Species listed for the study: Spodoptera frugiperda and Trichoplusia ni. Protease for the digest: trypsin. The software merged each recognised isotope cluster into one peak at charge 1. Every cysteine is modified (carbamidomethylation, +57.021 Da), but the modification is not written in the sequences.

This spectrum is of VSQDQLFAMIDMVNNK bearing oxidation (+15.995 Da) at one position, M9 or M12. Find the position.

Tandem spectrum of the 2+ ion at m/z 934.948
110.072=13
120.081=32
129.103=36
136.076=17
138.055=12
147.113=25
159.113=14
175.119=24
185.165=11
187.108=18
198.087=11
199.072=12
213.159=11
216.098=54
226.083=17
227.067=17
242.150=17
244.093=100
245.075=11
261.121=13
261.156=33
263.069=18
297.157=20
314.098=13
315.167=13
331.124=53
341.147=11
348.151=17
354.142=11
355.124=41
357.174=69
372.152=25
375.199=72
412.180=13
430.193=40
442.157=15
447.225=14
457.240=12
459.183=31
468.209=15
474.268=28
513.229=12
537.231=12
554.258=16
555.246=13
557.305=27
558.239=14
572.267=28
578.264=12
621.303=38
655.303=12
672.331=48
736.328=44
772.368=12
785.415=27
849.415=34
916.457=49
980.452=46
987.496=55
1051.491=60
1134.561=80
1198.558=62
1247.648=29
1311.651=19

Modification site M12, peptide VSQDQLFAMIDM[Oxidation]VNNK. On the basis of y5+ at 621.303, y6+ at 736.328 and y7+ at 849.415, the site that fits is M12, not M9.

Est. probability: 0.99
Marked peaks: [(120.081, "imm(F)"), (129.103, "y1-H2O+"), (147.113, "y1+"), (159.113, "a2+"), (187.108, "b2+"), (261.156, "y2+"), (297.157, "b3-H2O+"), (315.167, "b3+"), (331.124, "int SQD"), (357.174, "int DQL"), (372.152, "int QDQ"), (375.199, "y3+"), (412.180, "b4-H2O+"), (430.193, "b4+"), (457.240, "y4-NH3+"), (459.183, "int SQDQ"), (474.268, "y4+"), (557.305, "y5-CH4SO+"), (621.303, "y5+"), (672.331, "y6-CH4SO+"), (736.328, "y6+"), (785.415, "y7-CH4SO+"), (849.415, "y7+"), (916.457, "y8-CH4SO+"), (980.452, "y8+"), (987.496, "y9-CH4SO+"), (1051.491, "y9+"), (1134.561, "y10-CH4SO+"), (1198.558, "y10+"), (1247.648, "y11-CH4SO+"), (1311.651, "y11+")]